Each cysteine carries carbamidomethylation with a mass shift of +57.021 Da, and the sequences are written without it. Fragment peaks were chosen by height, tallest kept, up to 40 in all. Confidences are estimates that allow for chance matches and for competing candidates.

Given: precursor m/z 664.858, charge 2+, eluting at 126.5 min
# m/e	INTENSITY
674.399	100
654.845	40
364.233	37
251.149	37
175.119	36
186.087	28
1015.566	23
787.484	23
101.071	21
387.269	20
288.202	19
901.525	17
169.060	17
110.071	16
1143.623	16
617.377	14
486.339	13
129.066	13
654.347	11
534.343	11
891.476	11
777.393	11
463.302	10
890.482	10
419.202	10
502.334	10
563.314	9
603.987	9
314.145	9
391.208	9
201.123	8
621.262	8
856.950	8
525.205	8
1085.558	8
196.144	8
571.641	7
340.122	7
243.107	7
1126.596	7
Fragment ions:
| m/z | ion |
|---|---|
| 175.119 | y1 +R |
| 288.202 | y2 +I |
| 387.269 | y3 +V |
| 486.339 | y4 +V |
| 617.377 | y5 +M |
| 674.399 | y6 +G |
| 787.484 | y7 +I |
| 901.525 | y8 +N |
| 1015.566 | y9 +N |
| 1143.623 | y10 +Q |
| 186.087 | b2 +GQ |
| 314.145 | b3 +Q |
| 1126.596 | y10-NH3 |
| 169.060 | b2-NH3 |
| 525.205 | b5-NH3 |
| 243.107 | QN internal |
| 101.071 | immonium Q |
Best hit: GQQNNIGMVVIR
Conf.: high, 99%
Formula: C55H97N19O17S
Calculated mass: 1327.7031 Da
Share of listed intensity explained: 55%
Bond coverage: 10 of 11
From protein: Small nuclear ribonucleoprotein G (SNRPG, P62308)
Protein positions: 52-63
Taxon: Homo sapiens
Measured neutral mass: 1327.701 Da
Order not fixed by the main ion series: G1-Q2

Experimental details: The sample originates from Homo sapiens. The fragmentation method was HCD.